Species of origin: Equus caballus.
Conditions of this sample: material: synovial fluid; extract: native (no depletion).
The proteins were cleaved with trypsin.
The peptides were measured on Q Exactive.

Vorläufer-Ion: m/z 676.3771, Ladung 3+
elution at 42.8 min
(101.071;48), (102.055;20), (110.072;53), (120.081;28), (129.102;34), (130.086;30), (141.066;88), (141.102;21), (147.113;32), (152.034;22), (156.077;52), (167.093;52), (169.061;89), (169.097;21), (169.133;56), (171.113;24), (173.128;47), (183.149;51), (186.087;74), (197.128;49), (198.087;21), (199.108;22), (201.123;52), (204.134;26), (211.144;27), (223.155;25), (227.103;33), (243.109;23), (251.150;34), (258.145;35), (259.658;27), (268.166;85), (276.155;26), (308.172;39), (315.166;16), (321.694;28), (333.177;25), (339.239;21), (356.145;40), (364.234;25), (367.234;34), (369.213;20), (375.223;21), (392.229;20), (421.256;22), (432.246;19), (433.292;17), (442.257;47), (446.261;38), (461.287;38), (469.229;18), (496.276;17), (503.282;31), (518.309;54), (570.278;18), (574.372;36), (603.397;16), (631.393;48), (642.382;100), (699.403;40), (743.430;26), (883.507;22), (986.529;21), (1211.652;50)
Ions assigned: -
Suggested sequence: no peptide assigned
Measured neutral mass: 2026.109 Da